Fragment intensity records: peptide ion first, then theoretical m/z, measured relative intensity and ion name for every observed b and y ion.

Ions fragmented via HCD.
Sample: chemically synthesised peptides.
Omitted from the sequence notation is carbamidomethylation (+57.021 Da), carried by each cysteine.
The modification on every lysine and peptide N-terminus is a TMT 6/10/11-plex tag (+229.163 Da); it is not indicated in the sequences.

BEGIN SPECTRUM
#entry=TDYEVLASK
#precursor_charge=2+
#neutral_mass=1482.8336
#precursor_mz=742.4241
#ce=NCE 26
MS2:
331.2179=220 = b1,
376.2757=280 = y1,
446.2448=999 = b2,
463.3078=490 = y2,
534.3448=559 = y3,
609.3082=180 = b3,
647.4290=529 = y4,
738.3508=649 = b4,
746.4974=420 = y5,
837.4192=549 = b5,
875.5400=190 = y6,
950.5032=490 = b6,
1021.5403=380 = b7,
1038.6033=739 = y7,
1108.5724=140 = b8,
1153.6302=270 = y8
END SPECTRUM

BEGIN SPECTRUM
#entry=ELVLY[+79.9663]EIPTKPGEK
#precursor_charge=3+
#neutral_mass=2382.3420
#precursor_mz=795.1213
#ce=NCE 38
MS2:
359.2128=420 = b1,
376.2757=360 = y1,
472.2969=470 = b2,
505.3183=40 = y2,
508.8289=190 = y5++,
559.3527=50 = y6++,
562.3398=60 = y3,
571.3653=539 = b3,
607.8791=999 = y7++,
659.3926=969 = y4,
664.4211=200 = y8++,
684.4493=330 = b4,
728.9424=40 = y9++,
850.4572=50 = y10++,
862.9857=60 = b10++,
906.9993=100 = y11++,
927.4790=140 = b5,
956.5335=40 = y12++,
1013.0755=50 = y13++,
1016.6505=50 = y5,
1056.5216=310 = b6,
1169.6057=210 = b7,
1214.7509=240 = y7
END SPECTRUM

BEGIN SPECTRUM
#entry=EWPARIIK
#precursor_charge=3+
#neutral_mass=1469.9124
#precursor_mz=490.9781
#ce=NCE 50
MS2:
359.2128=999 = b1,
376.2757=487 = y1,
415.2947=13 = y5++,
435.2452=51 = b5++,
463.8211=26 = y6++,
489.3598=282 = y2,
545.2921=653 = b2,
602.4438=102 = y3,
642.3448=64 = b3,
713.3820=90 = b4
END SPECTRUM

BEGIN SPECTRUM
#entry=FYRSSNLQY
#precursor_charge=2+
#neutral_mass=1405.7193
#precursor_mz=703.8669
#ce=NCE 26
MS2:
182.0812=30 = y1,
310.1397=60 = y2,
377.2386=50 = b1,
423.2238=10 = y3,
435.7372=10 = b5++,
492.7587=80 = b6++,
540.3019=30 = b2,
549.3007=120 = b7++,
613.3300=999 = b8++,
696.4031=40 = b3,
867.4319=20 = y7,
870.4671=20 = b5,
984.5101=40 = b6,
1030.4952=80 = y8,
1097.5941=100 = b7,
1225.6527=40 = b8
END SPECTRUM

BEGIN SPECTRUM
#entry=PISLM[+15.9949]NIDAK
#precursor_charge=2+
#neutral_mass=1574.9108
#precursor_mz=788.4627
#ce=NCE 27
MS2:
376.2757=200 = y1,
440.3070=270 = b2,
447.3128=999 = y2,
527.3391=120 = b3,
562.3398=100 = y3,
640.4232=130 = b4,
675.4238=40 = y4,
789.4668=779 = y5,
901.5015=30 = b6,
936.5022=60 = y6,
1014.5855=60 = b7,
1049.5863=40 = y7,
1129.6124=330 = b8,
1136.6183=130 = y8,
1200.6495=30 = b9,
1249.7024=30 = y9
END SPECTRUM

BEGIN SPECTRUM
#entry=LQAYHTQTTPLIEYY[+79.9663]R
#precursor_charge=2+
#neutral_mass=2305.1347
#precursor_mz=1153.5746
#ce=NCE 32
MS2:
175.1190=450 = y1,
343.2543=669 = b1,
418.1486=240 = y2,
471.3128=649 = b2,
542.3500=759 = b3,
581.2119=629 = y3,
705.4133=999 = b4,
710.2545=240 = y4,
742.4089=120 = b11++,
823.3386=220 = y5,
842.4722=529 = b5,
863.4723=170 = b13++,
943.5199=270 = b6,
1033.4755=949 = y7,
1071.5785=330 = b7,
1134.5231=330 = y8,
1172.6261=150 = b8,
1235.5708=220 = y9,
1273.6738=280 = b9,
1464.6770=460 = y11,
1483.8107=200 = b11,
1596.8947=140 = b12,
1601.7360=210 = y12,
1764.7993=190 = y13
END SPECTRUM

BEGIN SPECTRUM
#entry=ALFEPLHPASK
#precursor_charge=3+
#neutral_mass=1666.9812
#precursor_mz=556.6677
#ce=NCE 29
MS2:
301.2073=10 = b1,
316.2025=260 = y4++,
376.2757=20 = y1,
384.7319=180 = y5++,
414.2914=20 = b2,
463.3078=100 = y2,
489.8003=90 = y7++,
519.3027=519 = b7++,
534.3448=90 = y3,
561.3598=40 = b3,
567.8291=20 = b8++,
603.3477=30 = b9++,
631.3976=999 = y4,
690.4024=210 = b4,
768.4565=20 = y5,
787.4551=30 = b5,
900.5392=400 = b6,
1037.5981=50 = b7
END SPECTRUM

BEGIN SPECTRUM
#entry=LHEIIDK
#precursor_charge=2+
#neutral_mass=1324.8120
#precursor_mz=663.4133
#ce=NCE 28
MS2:
343.2543=709 = b1,
376.2757=999 = y1,
480.3132=300 = b2,
491.3027=250 = y2,
492.2898=290 = y6++,
604.3867=350 = y3,
609.3558=420 = b3,
717.4708=400 = y4,
722.4398=270 = b4,
835.5239=130 = b5,
846.5134=270 = y5,
950.5508=450 = b6,
983.5723=410 = y6
END SPECTRUM

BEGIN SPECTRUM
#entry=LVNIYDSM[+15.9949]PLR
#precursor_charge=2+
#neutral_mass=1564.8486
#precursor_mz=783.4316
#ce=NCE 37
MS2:
175.1190=799 = y1,
288.2030=271 = y2,
343.2543=999 = b1,
385.2558=328 = y3,
442.3227=414 = b2,
556.3656=671 = b3,
619.3232=185 = y5,
669.4497=557 = b4,
832.5130=171 = b5,
897.4135=43 = y7,
947.5400=856 = b6,
1034.5720=328 = b7,
1124.5405=43 = y9,
1181.6074=57 = b8,
1223.6089=29 = y10
END SPECTRUM

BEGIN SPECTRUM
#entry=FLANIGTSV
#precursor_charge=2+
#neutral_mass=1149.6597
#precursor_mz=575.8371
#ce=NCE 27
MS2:
118.0863=60 = y1,
205.1183=679 = y2,
306.1660=110 = y3,
363.1874=50 = y4,
377.2386=30 = b1,
476.2715=60 = y5,
490.3227=70 = b2,
561.3598=150 = b3,
675.4027=999 = b4,
788.4868=609 = b5,
845.5082=529 = b6,
946.5559=460 = b7,
1033.5880=40 = b8
END SPECTRUM

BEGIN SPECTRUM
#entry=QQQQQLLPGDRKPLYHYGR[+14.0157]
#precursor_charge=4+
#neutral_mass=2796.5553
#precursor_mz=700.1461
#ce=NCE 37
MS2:
189.1346=130 = y1,
358.2288=170 = b1,
478.2840=230 = y9+++,
486.2874=280 = b2,
567.9844=180 = y12+++,
605.6791=110 = y13+++,
614.3459=350 = b3,
638.8718=60 = y8++,
716.9224=130 = y9++,
742.4045=270 = b4,
797.1217=30 = b16+++,
851.4730=999 = y12++,
870.4631=320 = b5,
870.4833=90 = b18+++,
908.0150=240 = y13++,
919.4785=60 = y7,
964.5570=200 = y14++,
983.5472=150 = b6,
1028.5863=70 = y15++,
1092.6156=40 = y16++,
1096.6312=40 = b7
END SPECTRUM

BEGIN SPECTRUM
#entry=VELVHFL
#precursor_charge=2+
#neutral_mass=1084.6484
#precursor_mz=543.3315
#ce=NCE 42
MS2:
132.1019=20 = y1,
279.1703=80 = y2,
329.2386=130 = b1,
404.2499=40 = b5++,
416.2292=40 = y3,
458.2812=689 = b2,
571.3653=999 = b3,
670.4337=649 = b4,
807.4926=10 = b5
END SPECTRUM

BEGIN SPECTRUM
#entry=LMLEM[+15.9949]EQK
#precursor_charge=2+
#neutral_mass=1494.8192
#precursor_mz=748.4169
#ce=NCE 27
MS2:
343.2543=20 = b1,
376.2757=10 = y1,
474.2948=20 = b2,
504.3343=10 = y2,
587.3788=10 = b3,
716.4214=999 = b4
END SPECTRUM

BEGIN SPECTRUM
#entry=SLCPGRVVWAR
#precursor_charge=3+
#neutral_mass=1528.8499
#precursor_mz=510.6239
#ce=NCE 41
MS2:
175.1190=999 = y1,
246.1561=120 = y2,
317.2022=410 = b1,
393.7403=20 = y6++,
422.2510=20 = y7++,
430.2863=719 = b2,
432.2354=310 = y3,
450.7498=450 = b6++,
470.7774=180 = y8++,
500.2840=180 = b7++,
531.3038=420 = y4,
549.8182=330 = b8++,
550.7927=100 = y9++,
590.3170=739 = b3,
607.3348=110 = y10++,
630.3722=450 = y5,
642.8578=210 = b9++,
678.3764=160 = b10++,
687.3697=579 = b4,
744.3912=110 = b5,
940.5475=60 = y8,
999.5607=10 = b7,
1098.6292=60 = b8,
1100.5782=50 = y9
END SPECTRUM